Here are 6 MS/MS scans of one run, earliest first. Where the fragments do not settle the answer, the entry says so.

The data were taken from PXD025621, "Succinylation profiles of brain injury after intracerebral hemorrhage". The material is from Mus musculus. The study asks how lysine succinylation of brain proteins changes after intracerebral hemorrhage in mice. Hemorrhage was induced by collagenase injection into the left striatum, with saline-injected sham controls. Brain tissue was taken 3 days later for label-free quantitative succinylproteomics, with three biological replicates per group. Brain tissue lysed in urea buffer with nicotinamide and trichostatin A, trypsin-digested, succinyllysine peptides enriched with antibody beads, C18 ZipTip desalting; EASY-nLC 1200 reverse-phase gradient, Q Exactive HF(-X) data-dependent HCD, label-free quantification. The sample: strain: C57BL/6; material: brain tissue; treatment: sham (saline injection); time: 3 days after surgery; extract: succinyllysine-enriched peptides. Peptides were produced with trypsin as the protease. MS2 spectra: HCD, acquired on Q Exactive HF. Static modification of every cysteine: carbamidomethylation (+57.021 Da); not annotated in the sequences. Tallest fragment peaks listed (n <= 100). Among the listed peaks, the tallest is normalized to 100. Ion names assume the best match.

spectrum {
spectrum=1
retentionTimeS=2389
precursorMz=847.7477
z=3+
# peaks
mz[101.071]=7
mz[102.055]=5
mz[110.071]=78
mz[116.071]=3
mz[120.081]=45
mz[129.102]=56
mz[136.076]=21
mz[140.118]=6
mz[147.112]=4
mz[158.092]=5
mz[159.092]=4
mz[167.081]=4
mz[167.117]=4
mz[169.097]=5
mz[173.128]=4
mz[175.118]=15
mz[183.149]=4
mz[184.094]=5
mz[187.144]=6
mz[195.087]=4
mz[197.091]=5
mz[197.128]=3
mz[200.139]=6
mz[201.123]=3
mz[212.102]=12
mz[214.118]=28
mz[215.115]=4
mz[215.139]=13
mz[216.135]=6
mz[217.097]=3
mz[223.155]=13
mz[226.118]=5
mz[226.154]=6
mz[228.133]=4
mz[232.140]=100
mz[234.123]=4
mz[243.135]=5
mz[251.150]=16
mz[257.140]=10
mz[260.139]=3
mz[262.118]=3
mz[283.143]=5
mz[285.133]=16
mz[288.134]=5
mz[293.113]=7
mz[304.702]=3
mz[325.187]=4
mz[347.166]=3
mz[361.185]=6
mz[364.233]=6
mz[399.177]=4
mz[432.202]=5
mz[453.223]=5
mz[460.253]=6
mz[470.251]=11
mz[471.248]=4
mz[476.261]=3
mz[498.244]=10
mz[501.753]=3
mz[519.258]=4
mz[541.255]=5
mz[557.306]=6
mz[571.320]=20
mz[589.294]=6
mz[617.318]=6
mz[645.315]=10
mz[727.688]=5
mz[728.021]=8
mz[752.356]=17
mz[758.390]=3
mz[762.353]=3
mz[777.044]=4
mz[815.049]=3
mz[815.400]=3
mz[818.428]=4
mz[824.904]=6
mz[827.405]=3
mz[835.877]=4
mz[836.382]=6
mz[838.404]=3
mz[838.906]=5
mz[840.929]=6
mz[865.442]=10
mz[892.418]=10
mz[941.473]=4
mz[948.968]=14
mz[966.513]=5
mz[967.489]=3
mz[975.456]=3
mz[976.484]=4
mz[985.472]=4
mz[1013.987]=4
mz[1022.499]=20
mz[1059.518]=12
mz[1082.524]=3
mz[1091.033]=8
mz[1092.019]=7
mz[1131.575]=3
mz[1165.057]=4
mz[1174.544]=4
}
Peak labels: 175.118 is y1 | 232.140 is y2 | 347.166 is y3 | 460.253 is y4 | 589.294 is y5 | 752.356 is y6 | 865.442 is y7 | 501.753 is y8(2+) | 1059.518 is y9 | 762.353 is y13(2+) | 835.877 is y14(2+) | 892.418 is y15(2+) | 948.968 is y16(2+) | 1022.499 is y17(2+) | 1091.033 is y18(2+) | 727.688 is y18(3+) | 214.118 is b2 | 361.185 is b3 | 498.244 is b4 | 645.315 is b5 | 758.390 is b6 | 838.906 is b14(2+) | 158.092 is y1-NH3 | 215.115 is y2-NH3 | 985.472 is y8-NH3 | 1013.987 is y17-NH3(2+) | 1082.524 is y18-NH3(2+) | 197.091 is b2-NH3 | 470.251 is a4 | 617.318 is a5 | 195.087 is int(GH) | 215.139 is int(EL-CO) | 223.155 is int(HL-CO) | 234.123 is int(NF-CO) | 243.135 is int(EL) | 251.150 is int(HL) | 257.140 is int(FH-CO) | 262.118 is int(NF) | 285.133 is int(FH) | 293.113 is int(YE) | 399.177 is int(NFH) | 432.202 is int(FHF) | 102.055 is immonium E | 110.071 is immonium H | 120.081 is immonium F | 136.076 is immonium Y | 728.021 is y18(3+) isotope | 836.382 is y14(2+) isotope
Plausible peptides:
- VNFHFILFNNVDGHLYELDGR + a sodium ion in place of a proton (+21.982 Da) (site open) (90%)

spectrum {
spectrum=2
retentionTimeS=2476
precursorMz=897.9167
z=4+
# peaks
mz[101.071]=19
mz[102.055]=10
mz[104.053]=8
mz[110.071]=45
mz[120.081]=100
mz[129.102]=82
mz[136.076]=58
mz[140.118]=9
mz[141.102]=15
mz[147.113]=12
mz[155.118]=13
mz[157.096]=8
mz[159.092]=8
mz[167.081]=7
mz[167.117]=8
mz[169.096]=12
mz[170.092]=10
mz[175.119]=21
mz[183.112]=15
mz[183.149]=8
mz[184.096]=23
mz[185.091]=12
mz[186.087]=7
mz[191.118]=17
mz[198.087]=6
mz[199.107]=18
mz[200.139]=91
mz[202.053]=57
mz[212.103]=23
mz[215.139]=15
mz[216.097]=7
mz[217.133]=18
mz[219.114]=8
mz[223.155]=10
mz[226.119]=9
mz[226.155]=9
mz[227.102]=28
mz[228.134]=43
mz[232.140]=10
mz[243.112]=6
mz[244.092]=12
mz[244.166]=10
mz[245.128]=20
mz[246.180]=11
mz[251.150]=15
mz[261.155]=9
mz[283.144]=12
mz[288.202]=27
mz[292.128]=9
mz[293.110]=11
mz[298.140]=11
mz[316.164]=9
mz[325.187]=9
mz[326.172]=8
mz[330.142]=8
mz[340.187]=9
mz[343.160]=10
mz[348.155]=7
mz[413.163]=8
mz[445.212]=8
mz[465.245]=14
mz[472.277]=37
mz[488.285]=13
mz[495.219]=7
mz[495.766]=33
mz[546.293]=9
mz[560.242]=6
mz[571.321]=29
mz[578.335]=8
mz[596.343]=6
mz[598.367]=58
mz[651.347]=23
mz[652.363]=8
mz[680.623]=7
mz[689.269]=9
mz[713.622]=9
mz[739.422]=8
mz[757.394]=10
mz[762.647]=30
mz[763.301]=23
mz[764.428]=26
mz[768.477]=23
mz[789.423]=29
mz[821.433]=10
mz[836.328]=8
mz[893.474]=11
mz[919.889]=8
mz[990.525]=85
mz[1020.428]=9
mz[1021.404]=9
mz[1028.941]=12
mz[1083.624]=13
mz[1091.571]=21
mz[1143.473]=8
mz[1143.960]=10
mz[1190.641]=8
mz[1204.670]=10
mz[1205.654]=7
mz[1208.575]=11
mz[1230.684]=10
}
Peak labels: 175.119 is y1 | 288.202 is y2 | 488.285 is y4 | 651.347 is y5 | 326.172 is y5(2+) | 764.428 is y6 | 893.474 is y7 | 990.525 is y8 | 495.766 is y8(2+) | 1091.571 is y9 | 546.293 is y9(2+) | 1204.670 is y10 | 652.363 is y11(2+) | 245.128 is b2 | 316.164 is b3 | 445.212 is b4 | 560.242 is b5 | 689.269 is b6 | 919.889 is b16(2+) | 1028.941 is b18(2+) | 217.133 is a2 | 298.140 is int(PAE) | 340.187 is int(PEL) | 102.055 is immonium E | 104.053 is immonium M | 110.071 is immonium H | 120.081 is immonium F | 136.076 is immonium Y
Plausible peptides:
- FPAEDEFPDLSSHN[+0.9840]NHM[+15.9949]AK[+100.0160]VLTPELYAELR via the M+1 peak (45%)
- FPAEDEFPDLSSHNN[+0.9840]HM[+15.9949]AK[+100.0160]VLTPELYAELR via the M+1 peak (40%)
- none of these (15%)

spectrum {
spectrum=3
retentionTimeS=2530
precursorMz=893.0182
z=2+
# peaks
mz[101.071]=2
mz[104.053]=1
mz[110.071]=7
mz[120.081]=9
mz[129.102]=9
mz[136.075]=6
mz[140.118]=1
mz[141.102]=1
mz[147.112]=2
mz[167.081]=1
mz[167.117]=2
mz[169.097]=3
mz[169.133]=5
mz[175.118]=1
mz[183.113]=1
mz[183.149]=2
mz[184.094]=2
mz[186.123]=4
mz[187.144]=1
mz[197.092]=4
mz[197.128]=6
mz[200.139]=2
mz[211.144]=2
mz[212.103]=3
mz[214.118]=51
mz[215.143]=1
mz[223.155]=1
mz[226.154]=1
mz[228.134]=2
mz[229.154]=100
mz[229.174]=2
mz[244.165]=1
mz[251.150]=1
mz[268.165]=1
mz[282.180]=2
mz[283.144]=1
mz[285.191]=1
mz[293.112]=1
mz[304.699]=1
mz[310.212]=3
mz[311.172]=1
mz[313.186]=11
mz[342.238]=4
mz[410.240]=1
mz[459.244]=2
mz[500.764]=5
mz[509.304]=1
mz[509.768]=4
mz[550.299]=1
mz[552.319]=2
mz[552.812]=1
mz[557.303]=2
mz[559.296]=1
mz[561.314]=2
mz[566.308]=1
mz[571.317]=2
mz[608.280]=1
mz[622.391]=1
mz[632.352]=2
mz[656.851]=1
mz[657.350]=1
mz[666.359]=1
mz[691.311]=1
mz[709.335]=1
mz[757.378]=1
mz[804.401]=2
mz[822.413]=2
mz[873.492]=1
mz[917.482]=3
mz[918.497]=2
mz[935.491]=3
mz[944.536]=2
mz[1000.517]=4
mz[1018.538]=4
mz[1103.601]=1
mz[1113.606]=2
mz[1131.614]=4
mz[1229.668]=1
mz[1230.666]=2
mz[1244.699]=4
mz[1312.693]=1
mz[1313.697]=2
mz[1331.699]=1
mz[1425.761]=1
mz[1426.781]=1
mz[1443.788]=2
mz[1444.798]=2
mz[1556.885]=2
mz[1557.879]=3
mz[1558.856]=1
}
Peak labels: 229.154 is y2 | 342.238 is y3 | 214.118 is b2 | 313.186 is b3 | 410.240 is b4 | 509.304 is b5 | 622.391 is b6 | 873.492 is b9 | 944.536 is b10 | 1229.668 is b12 | 1443.788 is b14 | 1556.885 is b15 | 211.144 is y2-H2O | 197.092 is b2-NH3 | 1312.693 is b13-H2O | 656.851 is b13-H2O(2+) | 657.350 is b13-NH3(2+) | 186.123 is a2 | 285.191 is a3 | 169.133 is int(VP-CO) | 197.128 is int(VP) | 228.134 is int(IGG) | 310.212 is int(PVI) | 311.172 is int(NVP) | 561.314 is int(PVIGGH) | 110.071 is immonium H | 1230.666 is b12 isotope | 1313.697 is b13-H2O isotope | 1444.798 is b14 isotope | 1557.879 is b15 isotope
Plausible peptides:
- VNVPVIGGHAGK[+100.0160]TIIPL (90%)

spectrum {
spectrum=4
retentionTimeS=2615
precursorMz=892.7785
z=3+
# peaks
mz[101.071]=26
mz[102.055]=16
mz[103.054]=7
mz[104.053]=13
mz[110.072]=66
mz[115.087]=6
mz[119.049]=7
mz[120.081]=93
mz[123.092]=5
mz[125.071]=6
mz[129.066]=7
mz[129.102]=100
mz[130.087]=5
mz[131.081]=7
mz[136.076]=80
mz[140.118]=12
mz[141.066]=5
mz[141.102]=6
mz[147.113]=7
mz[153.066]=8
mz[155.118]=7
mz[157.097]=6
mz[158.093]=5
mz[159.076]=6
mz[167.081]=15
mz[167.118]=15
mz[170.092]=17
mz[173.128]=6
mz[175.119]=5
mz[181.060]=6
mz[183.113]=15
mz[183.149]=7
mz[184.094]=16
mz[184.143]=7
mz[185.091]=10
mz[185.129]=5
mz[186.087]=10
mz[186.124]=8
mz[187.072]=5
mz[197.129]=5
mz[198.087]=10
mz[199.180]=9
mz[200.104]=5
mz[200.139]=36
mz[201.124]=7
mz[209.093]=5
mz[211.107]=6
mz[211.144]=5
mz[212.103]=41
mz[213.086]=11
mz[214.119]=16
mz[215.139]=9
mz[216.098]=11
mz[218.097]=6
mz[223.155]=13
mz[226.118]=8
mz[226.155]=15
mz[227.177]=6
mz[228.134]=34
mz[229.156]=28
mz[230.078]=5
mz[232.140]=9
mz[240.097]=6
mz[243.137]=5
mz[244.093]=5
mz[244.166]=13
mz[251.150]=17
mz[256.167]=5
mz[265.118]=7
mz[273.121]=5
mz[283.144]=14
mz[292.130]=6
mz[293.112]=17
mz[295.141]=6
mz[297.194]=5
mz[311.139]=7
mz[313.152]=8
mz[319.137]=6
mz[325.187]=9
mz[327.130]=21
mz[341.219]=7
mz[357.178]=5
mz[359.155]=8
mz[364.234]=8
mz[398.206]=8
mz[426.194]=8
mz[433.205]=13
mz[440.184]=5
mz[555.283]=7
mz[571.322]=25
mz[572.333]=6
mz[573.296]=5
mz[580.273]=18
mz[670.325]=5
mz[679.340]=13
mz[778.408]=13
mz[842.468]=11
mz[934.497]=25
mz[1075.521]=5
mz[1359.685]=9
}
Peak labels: 147.113 is y1 | 433.205 is y4 | 580.273 is y5 | 679.340 is y6 | 778.408 is y7 | 934.497 is y9 | 1359.685 is y13 | 1075.521 is b10 | 129.102 is y1-H2O | 130.087 is y1-NH3 | 359.155 is y3-NH3 | 555.283 is b5-H2O | 102.055 is immonium E | 104.053 is immonium M | 120.081 is immonium F
Plausible peptides:
- SSGLK[+100.0160]GMSLNLEPDNVGVVVFGNDK (40%)
- none of these (60%)

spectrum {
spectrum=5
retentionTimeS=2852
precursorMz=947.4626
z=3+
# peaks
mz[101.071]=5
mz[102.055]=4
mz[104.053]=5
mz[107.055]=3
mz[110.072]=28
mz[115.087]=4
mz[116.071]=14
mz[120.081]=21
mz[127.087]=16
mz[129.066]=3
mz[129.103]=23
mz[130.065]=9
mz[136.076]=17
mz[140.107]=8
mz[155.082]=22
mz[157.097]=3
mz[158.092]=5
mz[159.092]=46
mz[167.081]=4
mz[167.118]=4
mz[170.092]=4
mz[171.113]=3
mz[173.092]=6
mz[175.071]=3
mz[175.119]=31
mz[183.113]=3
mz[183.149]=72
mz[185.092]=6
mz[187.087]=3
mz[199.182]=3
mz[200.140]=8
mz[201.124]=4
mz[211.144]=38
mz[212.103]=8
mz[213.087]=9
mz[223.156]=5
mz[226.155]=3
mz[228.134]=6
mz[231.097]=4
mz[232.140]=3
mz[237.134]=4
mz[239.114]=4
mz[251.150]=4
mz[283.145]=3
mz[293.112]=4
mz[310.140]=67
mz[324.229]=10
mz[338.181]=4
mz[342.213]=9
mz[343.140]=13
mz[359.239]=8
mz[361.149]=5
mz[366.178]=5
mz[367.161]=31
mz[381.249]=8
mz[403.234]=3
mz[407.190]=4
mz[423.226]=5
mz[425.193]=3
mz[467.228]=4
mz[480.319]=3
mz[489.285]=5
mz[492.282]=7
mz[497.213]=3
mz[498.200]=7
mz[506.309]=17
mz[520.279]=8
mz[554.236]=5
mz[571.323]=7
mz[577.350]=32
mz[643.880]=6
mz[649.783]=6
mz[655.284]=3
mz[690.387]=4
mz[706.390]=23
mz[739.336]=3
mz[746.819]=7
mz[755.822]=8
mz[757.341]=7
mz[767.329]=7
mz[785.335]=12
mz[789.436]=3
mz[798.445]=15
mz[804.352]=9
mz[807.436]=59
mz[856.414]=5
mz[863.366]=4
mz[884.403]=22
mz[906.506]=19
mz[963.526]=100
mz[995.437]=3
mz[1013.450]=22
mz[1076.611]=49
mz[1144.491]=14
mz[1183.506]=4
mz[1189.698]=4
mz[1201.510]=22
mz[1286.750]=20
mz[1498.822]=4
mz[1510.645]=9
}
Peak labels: 175.119 is y1 | 403.234 is y2 | 175.071 is b2 | 361.149 is b3 | 785.335 is b6 | 884.403 is b7 | 1013.450 is b8 | 1144.491 is b9 | 1201.510 is b10 | 649.783 is b11(2+) | 1510.645 is b13 | 755.822 is b13(2+) | 804.352 is b14(2+) | 158.092 is y1-NH3 | 343.140 is b3-H2O | 767.329 is b6-H2O | 995.437 is b8-H2O | 1183.506 is b10-H2O | 746.819 is b13-H2O(2+) | 757.341 is a6 | 856.414 is a7 | 310.140 is int(PPD) | 324.229 is int(PIL) | 338.181 is int(THV) | 366.178 is int(HVE) | 367.161 is int(GPPD) | 381.249 is int(PILG) | 407.190 is int(PPDP) | 423.226 is int(PDPI) | 425.193 is int(WTH) | 467.228 is int(THVE) | 480.319 is int(PILGV) | 520.279 is int(PPDPI) | 102.055 is immonium E | 104.053 is immonium M | 110.072 is immonium H | 120.081 is immonium F | 159.092 is immonium W
Plausible peptides:
- SSWWTHVEMGPPDPILGVTEAFK[+100.0160]R (90%)

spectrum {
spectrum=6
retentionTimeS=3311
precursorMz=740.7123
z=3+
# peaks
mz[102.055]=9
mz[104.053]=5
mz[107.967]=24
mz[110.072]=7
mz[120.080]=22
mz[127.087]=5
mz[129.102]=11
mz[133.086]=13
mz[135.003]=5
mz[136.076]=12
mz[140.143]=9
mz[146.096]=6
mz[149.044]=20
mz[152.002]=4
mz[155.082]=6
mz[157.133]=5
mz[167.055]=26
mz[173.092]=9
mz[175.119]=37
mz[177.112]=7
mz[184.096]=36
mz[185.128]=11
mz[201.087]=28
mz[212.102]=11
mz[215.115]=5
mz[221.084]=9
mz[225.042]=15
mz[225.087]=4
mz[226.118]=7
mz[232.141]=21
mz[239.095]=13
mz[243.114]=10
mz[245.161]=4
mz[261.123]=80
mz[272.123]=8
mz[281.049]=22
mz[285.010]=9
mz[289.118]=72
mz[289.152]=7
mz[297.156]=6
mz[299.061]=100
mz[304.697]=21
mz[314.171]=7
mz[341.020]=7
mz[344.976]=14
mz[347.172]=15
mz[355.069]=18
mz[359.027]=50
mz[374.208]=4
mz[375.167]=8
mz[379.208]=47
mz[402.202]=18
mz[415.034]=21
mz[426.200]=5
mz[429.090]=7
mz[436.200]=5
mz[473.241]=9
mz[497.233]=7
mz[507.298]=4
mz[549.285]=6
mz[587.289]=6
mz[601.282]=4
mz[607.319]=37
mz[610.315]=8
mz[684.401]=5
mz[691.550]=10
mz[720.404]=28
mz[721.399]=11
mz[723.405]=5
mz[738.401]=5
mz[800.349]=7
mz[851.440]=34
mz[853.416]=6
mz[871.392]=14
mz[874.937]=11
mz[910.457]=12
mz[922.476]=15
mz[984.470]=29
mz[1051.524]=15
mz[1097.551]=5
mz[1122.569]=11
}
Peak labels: 175.119 is y1 | 232.141 is y2 | 379.208 is y3 | 607.319 is y4 | 720.404 is y5 | 851.440 is y6 | 922.476 is y7 | 1051.524 is y8 | 1122.569 is y9 | 155.082 is b2 | 212.102 is b3 | 375.167 is b4 | 800.349 is b8 | 871.392 is b9 | 984.470 is b10 | 1097.551 is b11 | 215.115 is y2-NH3 | 127.087 is a2 | 347.172 is a4 | 272.123 is int(AEA) | 297.156 is int(PQA) | 314.171 is int(EAL) | 426.200 is int(PQAE) | 473.241 is int(MLK[+100.0160]) | 497.233 is int(PQAEA) | 610.315 is int(PQAEAL) | 102.055 is immonium E | 104.053 is immonium M | 120.080 is immonium F | 136.076 is immonium Y
Plausible peptides:
- GPGYPQAEALLAEAMLK[+100.0160]FGR via the M+1 peak (90%)